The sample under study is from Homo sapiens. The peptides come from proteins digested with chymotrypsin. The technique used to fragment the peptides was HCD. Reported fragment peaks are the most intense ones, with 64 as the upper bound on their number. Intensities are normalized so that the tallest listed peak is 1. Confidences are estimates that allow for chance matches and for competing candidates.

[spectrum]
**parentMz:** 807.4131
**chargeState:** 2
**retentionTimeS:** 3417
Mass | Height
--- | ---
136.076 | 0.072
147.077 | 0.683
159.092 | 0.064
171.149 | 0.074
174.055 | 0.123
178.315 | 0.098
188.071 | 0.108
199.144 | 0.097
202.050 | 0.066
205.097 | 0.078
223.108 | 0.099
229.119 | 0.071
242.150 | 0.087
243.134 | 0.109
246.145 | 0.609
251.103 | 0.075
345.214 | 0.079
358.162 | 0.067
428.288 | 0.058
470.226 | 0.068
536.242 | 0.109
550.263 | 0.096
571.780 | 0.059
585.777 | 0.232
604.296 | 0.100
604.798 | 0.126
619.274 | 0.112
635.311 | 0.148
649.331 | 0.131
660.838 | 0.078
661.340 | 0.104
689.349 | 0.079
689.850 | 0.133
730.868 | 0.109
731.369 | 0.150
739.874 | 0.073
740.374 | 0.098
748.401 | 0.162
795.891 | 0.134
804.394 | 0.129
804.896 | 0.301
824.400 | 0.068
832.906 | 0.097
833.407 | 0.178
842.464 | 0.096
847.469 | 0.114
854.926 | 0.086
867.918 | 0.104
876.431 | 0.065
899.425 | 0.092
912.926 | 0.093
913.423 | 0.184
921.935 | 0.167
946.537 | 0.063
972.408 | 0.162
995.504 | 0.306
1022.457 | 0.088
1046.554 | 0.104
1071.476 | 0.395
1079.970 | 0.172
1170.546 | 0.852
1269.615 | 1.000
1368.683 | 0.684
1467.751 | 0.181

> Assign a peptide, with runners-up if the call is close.
SYEAAPSHEVVVVVQ, 0.99

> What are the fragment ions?
m/z 1269.62: b12
m/z 1170.55: b11
m/z 1368.68: b13
m/z 147.08: y1
m/z 246.15: y2
m/z 1071.48: b10
m/z 585.78: b11++
m/z 1467.75: b14
m/z 972.41: b9
m/z 635.31: b12++
m/z 649.33: internal PSHEVV
m/z 619.27: b6
m/z 536.24: b10++
m/z 223.11: a2
m/z 199.14: internal VV
m/z 550.26: internal PSHEV
m/z 345.21: y3
m/z 251.10: b2
m/z 171.15: internal VV-CO
m/z 136.08: Y immonium
m/z 229.12: y2-NH3